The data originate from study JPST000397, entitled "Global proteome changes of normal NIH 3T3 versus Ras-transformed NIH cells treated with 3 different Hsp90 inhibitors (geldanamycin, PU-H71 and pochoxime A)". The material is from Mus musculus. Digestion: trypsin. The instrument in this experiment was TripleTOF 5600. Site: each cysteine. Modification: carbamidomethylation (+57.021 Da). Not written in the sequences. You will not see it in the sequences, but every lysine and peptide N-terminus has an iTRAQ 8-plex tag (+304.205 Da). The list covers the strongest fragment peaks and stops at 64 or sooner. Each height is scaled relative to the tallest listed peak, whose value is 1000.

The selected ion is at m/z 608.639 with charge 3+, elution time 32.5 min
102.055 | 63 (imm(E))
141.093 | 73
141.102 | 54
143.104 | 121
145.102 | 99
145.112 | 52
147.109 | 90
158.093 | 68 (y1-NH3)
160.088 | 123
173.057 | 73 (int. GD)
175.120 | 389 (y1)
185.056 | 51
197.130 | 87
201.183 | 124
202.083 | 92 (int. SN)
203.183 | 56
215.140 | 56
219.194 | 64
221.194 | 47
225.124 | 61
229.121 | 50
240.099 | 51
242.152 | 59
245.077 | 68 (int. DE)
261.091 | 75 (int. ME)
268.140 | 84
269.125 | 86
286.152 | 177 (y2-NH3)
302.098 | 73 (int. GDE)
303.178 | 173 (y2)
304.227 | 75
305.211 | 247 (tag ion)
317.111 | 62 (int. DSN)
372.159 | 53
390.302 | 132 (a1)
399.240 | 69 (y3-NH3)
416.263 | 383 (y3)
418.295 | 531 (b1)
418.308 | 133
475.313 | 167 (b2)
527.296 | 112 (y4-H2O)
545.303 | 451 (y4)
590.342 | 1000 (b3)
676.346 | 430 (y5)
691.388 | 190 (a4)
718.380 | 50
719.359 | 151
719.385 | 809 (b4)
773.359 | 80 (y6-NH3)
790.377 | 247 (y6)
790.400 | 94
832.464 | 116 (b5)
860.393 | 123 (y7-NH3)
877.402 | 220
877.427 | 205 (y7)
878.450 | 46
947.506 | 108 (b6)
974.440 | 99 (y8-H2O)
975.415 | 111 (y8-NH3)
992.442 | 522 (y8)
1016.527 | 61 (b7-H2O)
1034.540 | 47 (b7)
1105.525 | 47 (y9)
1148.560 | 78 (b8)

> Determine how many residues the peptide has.
13 residues in total.

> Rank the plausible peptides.
IGDELDSNMELQR (confidence 0.99)